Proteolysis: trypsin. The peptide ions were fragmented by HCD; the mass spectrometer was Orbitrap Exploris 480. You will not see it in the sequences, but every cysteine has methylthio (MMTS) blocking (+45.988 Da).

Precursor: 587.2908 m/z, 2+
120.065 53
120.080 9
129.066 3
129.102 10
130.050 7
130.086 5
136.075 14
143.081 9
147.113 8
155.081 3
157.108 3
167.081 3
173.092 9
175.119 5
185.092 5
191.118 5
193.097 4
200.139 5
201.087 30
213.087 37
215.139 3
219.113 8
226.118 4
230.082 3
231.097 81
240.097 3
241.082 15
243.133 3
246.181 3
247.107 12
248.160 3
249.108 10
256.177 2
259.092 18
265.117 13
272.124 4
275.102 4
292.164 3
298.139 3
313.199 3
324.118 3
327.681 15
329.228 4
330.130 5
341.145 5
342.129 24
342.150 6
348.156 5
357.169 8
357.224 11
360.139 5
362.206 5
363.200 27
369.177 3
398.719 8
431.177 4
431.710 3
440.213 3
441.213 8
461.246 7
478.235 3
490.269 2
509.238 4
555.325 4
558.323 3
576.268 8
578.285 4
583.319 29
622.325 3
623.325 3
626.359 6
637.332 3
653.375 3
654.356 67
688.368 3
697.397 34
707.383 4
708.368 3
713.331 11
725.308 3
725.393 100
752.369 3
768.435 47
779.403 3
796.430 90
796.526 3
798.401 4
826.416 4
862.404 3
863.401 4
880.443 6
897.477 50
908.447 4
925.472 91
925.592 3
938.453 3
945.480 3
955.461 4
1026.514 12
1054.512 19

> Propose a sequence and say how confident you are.
1) RVTPEAAAEET - very high

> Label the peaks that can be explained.
120.065 is y1 +T; 249.108 is y2 +E; 256.177 is b2 +RV; 357.224 is b3 +T; 583.319 is b5 +PE; 292.164 is b5(2+); 654.356 is b6 +A; 327.681 is b6(2+); 725.393 is b7 +A; 363.200 is b7(2+); 796.430 is b8 +A; 398.719 is b8(2+); 925.472 is b9 +E; 1054.512 is b10 +E; 231.097 is y2-H2O; 360.139 is y3-H2O; 431.177 is y4-H2O; 637.332 is b6-NH3; 707.383 is b7-H2O; 708.368 is b7-NH3; 779.403 is b8-NH3; 908.447 is b9-NH3; 329.228 is a3; 555.325 is a5; 626.359 is a6; 697.397 is a7; 768.435 is a8; 897.477 is a9; 1026.514 is a10; 578.285 is prec-H2O(2+); 143.081 is internal-AA; 173.092 is internal-EA-CO; 201.087 is internal-EA; 241.082 is internal-EE-H2O; 259.092 is internal-EE; 272.124 is internal-EAA; 298.139 is internal-PEA; 330.130 is internal-AEE; 369.177 is internal-PEAA; 440.213 is internal-PEAAA